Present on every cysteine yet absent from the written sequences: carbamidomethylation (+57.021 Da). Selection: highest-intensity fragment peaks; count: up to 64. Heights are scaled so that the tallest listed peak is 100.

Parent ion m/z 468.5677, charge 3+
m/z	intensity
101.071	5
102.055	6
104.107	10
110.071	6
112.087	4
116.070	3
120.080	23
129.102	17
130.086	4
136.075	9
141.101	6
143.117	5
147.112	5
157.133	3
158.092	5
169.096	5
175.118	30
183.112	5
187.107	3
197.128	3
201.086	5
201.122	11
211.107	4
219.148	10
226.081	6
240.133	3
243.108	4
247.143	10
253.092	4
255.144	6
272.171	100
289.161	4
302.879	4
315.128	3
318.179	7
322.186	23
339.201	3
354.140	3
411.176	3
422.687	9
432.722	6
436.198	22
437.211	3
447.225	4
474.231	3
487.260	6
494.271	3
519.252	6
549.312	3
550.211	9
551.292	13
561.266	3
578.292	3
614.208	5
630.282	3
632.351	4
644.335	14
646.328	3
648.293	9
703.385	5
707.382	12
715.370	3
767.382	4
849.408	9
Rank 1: VFAENQAGLSDPR - near certain, 99%
Elemental formula: C60H94N18O21 | Precursor error: -2.0 ppm | Share of listed intensity explained: 49% | Protein match: Titin (Ttn, A2ASS6) | Order not fixed by the main ion series: V1-F2, G8-L9, S10-D11
Peak annotations: {"272.171": "y2", "175.118": "y1", "120.080": "Imm-F", "644.335": "y6", "201.122": "internal-LS", "219.148": "a2", "247.143": "b2", "318.179": "b3", "255.144": "y2-NH3", "102.055": "Imm-E", "183.112": "internal-LS-H2O", "158.092": "y1-NH3", "101.071": "Imm-Q", "201.086": "internal-AE", "243.108": "internal-NQ", "112.087": "Imm-R-NH3", "447.225": "b4", "474.231": "y4", "715.370": "y7", "561.266": "b5", "315.128": "internal-AEN"}

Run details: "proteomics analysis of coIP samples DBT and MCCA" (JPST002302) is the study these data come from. Organism of origin: Mus musculus. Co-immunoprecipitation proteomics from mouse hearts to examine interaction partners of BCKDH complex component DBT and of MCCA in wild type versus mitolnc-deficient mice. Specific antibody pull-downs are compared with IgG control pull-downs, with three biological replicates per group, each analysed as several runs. Conditions of this sample: genotype: wild type; treatment: anti-MCCA antibody pull-down. Digestion: trypsin. Mass spectrometer: Q Exactive. Fragmentation method: HCD.